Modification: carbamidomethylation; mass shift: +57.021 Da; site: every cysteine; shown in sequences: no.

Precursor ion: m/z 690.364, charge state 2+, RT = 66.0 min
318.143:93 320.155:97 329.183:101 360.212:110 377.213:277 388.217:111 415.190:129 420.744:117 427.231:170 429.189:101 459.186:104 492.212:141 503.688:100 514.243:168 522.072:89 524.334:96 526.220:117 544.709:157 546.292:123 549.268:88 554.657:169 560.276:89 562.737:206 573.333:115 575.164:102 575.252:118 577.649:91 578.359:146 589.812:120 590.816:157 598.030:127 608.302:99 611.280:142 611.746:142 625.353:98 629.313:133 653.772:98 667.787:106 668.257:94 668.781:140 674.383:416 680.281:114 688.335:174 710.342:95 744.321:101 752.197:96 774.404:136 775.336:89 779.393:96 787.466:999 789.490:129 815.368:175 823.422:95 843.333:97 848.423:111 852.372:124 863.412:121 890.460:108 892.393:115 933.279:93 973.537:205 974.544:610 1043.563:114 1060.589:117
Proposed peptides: {"ATFSWLTPVMVK": "high"}
Elemental formula: C66H102N14O16S
Monoisotopic mass: 1378.7319 Da
Fragment annotation:
320.155 → b3
329.183 → y6-NH3++
377.213 → y3
427.231 → internal PVMV
573.333 → y5
575.252 → b5-H2O
674.383 → y6
688.335 → b6-H2O
787.466 → y7
973.537 → y8
1043.563 → y9-NH3
1060.589 → y9

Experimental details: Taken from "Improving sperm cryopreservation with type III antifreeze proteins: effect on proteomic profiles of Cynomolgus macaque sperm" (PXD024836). Sample conditions: organism: Macaca fascicularis; material: sperm. Digestion enzyme: trypsin. MS/MS acquired on timsTOF Pro.